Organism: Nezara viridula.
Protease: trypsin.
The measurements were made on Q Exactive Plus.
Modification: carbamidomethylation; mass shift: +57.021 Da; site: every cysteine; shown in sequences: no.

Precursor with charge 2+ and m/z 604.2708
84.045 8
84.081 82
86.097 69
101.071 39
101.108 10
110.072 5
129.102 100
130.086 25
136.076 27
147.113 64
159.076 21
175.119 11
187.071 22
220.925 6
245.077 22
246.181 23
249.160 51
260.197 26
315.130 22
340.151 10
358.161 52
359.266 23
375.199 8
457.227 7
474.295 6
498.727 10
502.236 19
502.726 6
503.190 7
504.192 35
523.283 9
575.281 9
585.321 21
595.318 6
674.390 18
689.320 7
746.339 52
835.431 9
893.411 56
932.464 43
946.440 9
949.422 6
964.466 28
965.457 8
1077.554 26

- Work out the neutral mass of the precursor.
  1206.527 Da. Working: subtract the proton mass 1.00728 from the m/z, then multiply by 2.

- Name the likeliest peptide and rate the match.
  GEQFGNAEAER (prob. 99%)

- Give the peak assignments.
  E-H2O immonium 84.045 | Q immonium 101.071 | a2 159.076 | y1 175.119 | b2 187.071 | b3 315.130 | y3 375.199 | y9-H2O 2+ 502.236 | y9-NH3 2+ 502.726 | y5 575.281 | y6 689.320 | y7 746.339 | y8 893.411

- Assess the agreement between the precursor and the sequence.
  The theoretical value, m/z 604.2705, yields a relative error of +0.4 ppm.

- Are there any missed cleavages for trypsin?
  There are none.

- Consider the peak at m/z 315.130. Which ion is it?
  The ion b3 accounts for m/z 315.130: the first 3 residues (GEQ), charge 1+.